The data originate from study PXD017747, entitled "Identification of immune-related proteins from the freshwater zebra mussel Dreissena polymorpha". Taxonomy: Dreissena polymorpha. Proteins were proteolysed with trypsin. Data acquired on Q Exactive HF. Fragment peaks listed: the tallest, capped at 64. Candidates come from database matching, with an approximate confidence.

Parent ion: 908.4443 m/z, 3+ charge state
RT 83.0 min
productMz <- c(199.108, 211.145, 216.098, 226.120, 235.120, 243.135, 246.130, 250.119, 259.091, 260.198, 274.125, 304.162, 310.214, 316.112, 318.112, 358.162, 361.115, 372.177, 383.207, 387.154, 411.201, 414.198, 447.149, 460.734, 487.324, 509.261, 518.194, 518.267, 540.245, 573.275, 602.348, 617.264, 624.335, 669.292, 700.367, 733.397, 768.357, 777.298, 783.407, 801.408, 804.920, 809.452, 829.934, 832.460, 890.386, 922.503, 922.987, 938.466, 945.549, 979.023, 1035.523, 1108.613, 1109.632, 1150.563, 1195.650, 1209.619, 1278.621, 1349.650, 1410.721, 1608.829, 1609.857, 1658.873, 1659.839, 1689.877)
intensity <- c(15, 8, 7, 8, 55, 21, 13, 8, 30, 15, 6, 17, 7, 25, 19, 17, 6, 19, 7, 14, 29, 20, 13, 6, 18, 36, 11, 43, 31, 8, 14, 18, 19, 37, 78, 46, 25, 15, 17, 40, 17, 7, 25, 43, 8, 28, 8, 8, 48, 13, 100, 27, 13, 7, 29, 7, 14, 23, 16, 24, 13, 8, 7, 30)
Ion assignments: 260.198: y2 +LK; 487.324: y4 +NI; 602.348: y5 +D; 733.397: y6 +M; 832.460: y7 +V; 945.549: y8 +L; 1108.613: y9 +Y; 1195.650: y10 +S; 1410.721: y12 +SQ; 1608.829: y14 +PT; 804.920: y14(2+); 318.112: b3 +MAD; 447.149: b4 +E; 518.194: b5 +A; 617.264: b6 +V; 777.298: b7 +C[Carbamidomethyl]; 890.386: b8 +I; 226.120: int(GPA); 387.154: int(ADEA); 414.198: int(PTSQ)
Suggested sequence: MADEAVC[Carbamidomethyl]IGPAPTSQSYLVMDNILK, firm
Explained intensity: 31%; Backbone bonds with an ion: 16 of 24; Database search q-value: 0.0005; Residues the ladder does not order: M1-D3, G9-A11, P12-T13, S14-Q15, N22-I23, L24-K25